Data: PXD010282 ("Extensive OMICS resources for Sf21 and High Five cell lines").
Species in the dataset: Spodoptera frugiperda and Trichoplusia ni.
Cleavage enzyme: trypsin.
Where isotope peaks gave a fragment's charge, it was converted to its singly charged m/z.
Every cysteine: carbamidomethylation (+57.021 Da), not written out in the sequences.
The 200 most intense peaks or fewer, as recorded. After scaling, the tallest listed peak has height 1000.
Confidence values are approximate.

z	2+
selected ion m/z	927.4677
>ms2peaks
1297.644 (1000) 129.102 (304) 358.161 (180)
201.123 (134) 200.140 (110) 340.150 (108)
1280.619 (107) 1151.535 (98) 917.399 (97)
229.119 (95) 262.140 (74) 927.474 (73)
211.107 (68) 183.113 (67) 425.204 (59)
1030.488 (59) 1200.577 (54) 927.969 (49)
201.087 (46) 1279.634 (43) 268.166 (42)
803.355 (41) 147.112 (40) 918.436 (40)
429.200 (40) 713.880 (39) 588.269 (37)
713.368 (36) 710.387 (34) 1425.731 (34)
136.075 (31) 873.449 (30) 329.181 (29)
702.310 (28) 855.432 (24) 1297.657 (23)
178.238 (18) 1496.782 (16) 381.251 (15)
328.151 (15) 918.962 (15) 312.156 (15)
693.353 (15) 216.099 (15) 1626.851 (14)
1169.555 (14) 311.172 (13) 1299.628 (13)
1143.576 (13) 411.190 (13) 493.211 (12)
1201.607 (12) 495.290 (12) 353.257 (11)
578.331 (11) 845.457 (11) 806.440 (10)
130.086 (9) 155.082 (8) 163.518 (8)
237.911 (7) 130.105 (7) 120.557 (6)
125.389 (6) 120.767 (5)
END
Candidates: {"EVEAKPGLINTNYYDK": 0.99}
Formula: C83H128N20O28 | Monoisotopic mass: 1852.9207 Da | Precursor mass error: +0.1 ppm | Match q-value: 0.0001 | Source protein: Glycine cleavage system H protein (LOC113497827, A0A7E5VYH4) | Protein positions: 116-131
Peak identities: y1 +K = 147.11, y2 +D = 262.14, y3 +Y = 425.20, y4 +Y = 588.27, y5 +N = 702.31, y6 +T = 803.36, y7 +N = 917.40, y8 +I = 1030.49, y9 +L = 1143.58, y10 +G = 1200.58, y11 +P = 1297.64, y12 +K = 1425.73, y12(2+) = 713.37, y13 +A = 1496.78, b2 +EV = 229.12, b3 +E = 358.16, b4 +A = 429.20, y1-H2O = 129.10, y1-NH3 = 130.09, y11-H2O = 1279.63, y11-NH3 = 1280.62, b2-H2O = 211.11, b3-H2O = 340.15, b4-H2O = 411.19, b7-H2O = 693.35, b8-H2O = 806.44, a2 = 201.12, p-NH3(2+) = 918.96, p(2+) = 927.47, int. PG = 155.08, int. AK = 200.14, int. EA = 201.09, int. NT = 216.10, int. PGL = 268.17, int. EAK-H2O = 311.17, int. EAK = 329.18, int. PGLI = 381.25, int. PGLIN = 495.29, immonium Y = 136.08, y1-H2O 13C = 130.11, p(2+) 13C = 927.97